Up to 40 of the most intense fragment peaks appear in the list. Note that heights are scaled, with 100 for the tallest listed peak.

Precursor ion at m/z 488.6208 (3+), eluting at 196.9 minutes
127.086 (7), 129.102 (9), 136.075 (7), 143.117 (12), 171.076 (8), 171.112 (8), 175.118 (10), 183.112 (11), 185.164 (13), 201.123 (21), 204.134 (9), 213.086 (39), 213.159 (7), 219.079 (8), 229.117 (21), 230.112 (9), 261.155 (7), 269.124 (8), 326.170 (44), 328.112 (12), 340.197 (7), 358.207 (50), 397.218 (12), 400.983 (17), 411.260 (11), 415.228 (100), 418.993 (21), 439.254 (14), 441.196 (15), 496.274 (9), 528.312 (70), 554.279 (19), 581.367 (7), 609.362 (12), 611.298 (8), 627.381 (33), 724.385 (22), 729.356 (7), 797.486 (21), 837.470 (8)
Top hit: IDPDLIGLVIGPGGK
Match confidence: high, 99%
Modifications: none; Molecular formula: C67H114N16O20; Bonds covered: 12 of 14; Neutral mass: 1462.841 Da
Identified fragments:
m/z 129.102: y1-H2O
m/z 143.117: int IG-CO
m/z 171.112: int IG
m/z 185.164: int LV-CO
m/z 201.123: a2
m/z 204.134: y2
m/z 213.086: int DP
m/z 213.159: int LV
m/z 229.117: b2
m/z 261.155: y3
m/z 269.124: int GPGG
m/z 326.170: b3
m/z 328.112: int DPD
m/z 340.197: y4-H2O
m/z 358.207: y4
m/z 415.228: y5
m/z 439.254: int PDLI
m/z 441.196: b4
m/z 496.274: int PDLIG
m/z 528.312: y6
m/z 554.279: b5
m/z 609.362: y13-H2O²⁺
m/z 627.381: y7
m/z 724.385: b7
m/z 797.486: y9
m/z 837.470: b8

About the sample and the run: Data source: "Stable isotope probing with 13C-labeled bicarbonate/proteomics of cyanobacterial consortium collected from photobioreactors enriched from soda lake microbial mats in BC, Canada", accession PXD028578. Sample conditions: organism: cyanobacterial consortium (Candidatus Phormidium alkaliphilum with heterotrophic bacteria); material: cell pellet; treatment: 13C-bicarbonate (2% 13C); setting: stirred photobioreactor, 16:8 h light:dark. Digestion: trypsin. Acquisition: HCD on Q Exactive.